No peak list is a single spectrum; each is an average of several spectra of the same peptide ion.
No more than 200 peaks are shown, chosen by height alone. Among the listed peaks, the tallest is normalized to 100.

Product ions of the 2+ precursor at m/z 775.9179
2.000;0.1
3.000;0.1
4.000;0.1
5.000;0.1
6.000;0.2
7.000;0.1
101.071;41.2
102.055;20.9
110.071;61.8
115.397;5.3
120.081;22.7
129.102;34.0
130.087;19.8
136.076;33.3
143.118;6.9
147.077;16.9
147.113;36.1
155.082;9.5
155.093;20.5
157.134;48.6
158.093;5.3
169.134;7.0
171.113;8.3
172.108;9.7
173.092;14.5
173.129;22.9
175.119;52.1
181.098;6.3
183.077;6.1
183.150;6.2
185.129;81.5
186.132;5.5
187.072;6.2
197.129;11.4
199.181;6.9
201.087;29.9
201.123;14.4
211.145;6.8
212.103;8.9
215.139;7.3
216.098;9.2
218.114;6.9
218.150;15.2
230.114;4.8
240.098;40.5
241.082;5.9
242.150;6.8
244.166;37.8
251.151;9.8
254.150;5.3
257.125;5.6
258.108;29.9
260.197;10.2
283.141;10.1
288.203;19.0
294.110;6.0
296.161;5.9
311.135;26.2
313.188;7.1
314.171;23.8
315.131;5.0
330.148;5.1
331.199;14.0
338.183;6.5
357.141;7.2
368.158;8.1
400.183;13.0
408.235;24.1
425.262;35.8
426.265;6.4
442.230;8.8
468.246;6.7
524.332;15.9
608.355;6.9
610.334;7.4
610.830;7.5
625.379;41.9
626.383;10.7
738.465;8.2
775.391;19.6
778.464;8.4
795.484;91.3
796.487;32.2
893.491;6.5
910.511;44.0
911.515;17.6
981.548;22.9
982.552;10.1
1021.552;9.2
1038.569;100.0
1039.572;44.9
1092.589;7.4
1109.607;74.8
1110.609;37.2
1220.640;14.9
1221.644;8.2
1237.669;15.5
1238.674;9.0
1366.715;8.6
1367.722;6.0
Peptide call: IAEQAGADGITVHLR
Probability correct: 0.99
Close rivals: none close
PTMs: none
Molecular formula: C66H111N21O22
Share of listed intensity explained: 75%
Cleavages seen: 13 of 14
Source protein: Pyridoxine 5'-phosphate synthase (pdxJ, P0A794)
Location: 33-47
Peak identities:
mz,ion
101.071,immonium Q
102.055,immonium E
110.071,immonium H
143.118,internal-GI-CO
157.134,a2
158.093,y1-NH3
171.113,internal-GI
173.092,internal-AE-CO
173.129,internal-TV-CO
175.119,y1
183.077,internal-AE-H2O
185.129,b2
186.132,b2 isotope
187.072,internal-AD
197.129,internal-IT-H2O
201.087,internal-AE
201.123,internal-TV
215.139,internal-IT
230.114,internal-EQ-CO
240.098,internal-EQ-H2O
251.151,internal-HL
257.125,internal-QAG
258.108,internal-EQ
288.203,y2
296.161,b3-H2O
314.171,b3
315.131,internal-AGAD
338.183,internal-TVH
400.183,internal-AEQA
408.235,y3-NH3
425.262,y3
426.265,y3 isotope
442.230,b4
524.332,y4
608.355,y5-NH3
610.334,y12-H2O++
610.830,y12-H2O++ isotope
625.379,y5
626.383,y5 isotope
738.465,y6
778.464,y7-NH3
795.484,y7
796.487,y7 isotope
893.491,y8-NH3
910.511,y8
911.515,y8 isotope
981.548,y9
982.552,y9 isotope
1021.552,y10-NH3
1038.569,y10
1039.572,y10 isotope
1092.589,y11-NH3
1109.607,y11
1110.609,y11 isotope
1220.640,y12-NH3
1221.644,y12-NH3 isotope
1237.669,y12
1238.674,y12 isotope
1366.715,y13
1367.722,y13 isotope

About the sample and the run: Biological source: Escherichia coli. For these spectra the fragmentation method was HCD.